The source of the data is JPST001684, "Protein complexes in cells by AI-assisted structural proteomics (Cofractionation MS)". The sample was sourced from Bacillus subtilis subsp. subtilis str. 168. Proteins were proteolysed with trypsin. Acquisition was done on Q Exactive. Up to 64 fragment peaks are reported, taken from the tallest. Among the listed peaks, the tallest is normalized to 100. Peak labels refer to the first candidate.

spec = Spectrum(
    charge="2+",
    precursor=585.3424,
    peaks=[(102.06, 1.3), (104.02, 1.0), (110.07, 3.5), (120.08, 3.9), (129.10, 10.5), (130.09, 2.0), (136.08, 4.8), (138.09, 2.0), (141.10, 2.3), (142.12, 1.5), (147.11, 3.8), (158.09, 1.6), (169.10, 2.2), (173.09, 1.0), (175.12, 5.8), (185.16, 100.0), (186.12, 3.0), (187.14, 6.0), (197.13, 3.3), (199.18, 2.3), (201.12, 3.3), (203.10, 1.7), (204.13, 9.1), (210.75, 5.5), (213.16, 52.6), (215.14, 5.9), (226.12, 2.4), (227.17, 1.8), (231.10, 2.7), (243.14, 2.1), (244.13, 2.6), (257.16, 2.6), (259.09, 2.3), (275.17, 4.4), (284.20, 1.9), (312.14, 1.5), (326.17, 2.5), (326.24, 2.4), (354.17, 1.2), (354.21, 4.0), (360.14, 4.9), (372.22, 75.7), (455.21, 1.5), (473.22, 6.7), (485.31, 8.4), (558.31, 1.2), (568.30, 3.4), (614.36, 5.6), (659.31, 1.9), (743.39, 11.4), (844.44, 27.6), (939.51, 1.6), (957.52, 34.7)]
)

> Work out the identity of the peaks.
147.11: y1, 204.13: y2, 275.17: y3, 372.22: y4, 485.31: y5, 614.36: y6, 743.39: y7, 844.44: y8, 957.52: y9, 213.16: b2, 326.24: b3, 129.10: y1-H2O, 130.09: y1-NH3, 186.12: y2-H2O, 257.16: y3-H2O, 354.21: y4-H2O, 939.51: y9-H2O, 185.16: a2, 141.10: int(PA-CO), 169.10: int(PA), 187.14: int(LT-CO), 197.13: int(LT-H2O), 199.18: int(IL-CO), 203.10: int(TE-CO), 215.14: int(LT), 226.12: int(PAG), 227.17: int(IL), 231.10: int(TE), 243.14: int(EL), 259.09: int(EE), 360.14: int(TEE), 473.22: int(LTEE), 102.06: imm(E)

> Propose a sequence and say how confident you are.
VILTEELPAGK (99%)

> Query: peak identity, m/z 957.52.
The signal at m/z 957.52 corresponds to y9, namely the last 9 residues (LTEELPAGK), charge 1+.

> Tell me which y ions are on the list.
y1, y2, y3, y4, y5, y6, y7, y8 and y9.

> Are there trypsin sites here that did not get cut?
None present.